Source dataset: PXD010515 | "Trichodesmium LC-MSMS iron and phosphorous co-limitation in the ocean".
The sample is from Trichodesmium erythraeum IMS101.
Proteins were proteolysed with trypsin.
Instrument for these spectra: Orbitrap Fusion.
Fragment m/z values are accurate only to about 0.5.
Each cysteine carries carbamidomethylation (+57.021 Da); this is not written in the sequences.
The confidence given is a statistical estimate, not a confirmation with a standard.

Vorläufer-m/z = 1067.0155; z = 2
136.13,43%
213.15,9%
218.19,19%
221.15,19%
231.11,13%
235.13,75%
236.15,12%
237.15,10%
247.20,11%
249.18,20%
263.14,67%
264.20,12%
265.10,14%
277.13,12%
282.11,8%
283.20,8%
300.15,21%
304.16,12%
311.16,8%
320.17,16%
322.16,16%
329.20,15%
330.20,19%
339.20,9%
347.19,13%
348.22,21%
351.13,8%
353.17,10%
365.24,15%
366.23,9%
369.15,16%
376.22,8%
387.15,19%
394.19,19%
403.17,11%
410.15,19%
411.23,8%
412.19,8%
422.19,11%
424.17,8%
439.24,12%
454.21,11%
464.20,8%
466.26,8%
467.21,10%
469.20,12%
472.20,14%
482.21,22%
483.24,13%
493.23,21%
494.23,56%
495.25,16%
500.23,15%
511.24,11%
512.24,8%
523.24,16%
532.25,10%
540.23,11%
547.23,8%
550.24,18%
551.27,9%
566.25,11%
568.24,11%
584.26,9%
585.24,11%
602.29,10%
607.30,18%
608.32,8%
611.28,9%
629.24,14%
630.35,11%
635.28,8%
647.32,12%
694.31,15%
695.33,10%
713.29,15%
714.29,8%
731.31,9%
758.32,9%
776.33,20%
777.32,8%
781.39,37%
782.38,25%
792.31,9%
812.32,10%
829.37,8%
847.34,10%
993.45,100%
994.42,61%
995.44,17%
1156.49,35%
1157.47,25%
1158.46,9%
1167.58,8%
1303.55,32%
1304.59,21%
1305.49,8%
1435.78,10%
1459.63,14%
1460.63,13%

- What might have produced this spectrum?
  YVFTYGVFYPDSSIFEAK, 0.99

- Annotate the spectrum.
  y2 at 218.19, a2 at 235.13, b2 at 263.14, y3-H2O at 329.20, y3 at 347.19, b3 at 410.15, b4-H2O at 493.23, y4 at 494.23, y4 iso1 at 495.25, b4 at 511.24, y5 at 607.30, y5 iso1 at 608.32, y6 at 694.31, b6-H2O at 713.29, b6-H2O iso1 at 714.29, b6 at 731.31, y7 at 781.39, b7-H2O or y14++ at 812.32, y9 at 993.45, y9 iso1 at 994.42, y10 at 1156.49, y10 iso1 at 1157.47, y11 at 1303.55, y11 iso1 at 1304.59, y13 at 1459.63, y13 iso1 at 1460.63

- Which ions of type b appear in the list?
  b2, b3, b4 and b6.

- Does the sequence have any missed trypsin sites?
  None.

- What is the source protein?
  N-acyl-D-glucosamine 2-epimerase (Tery_5018, Q10UZ4), residues 73 to 90.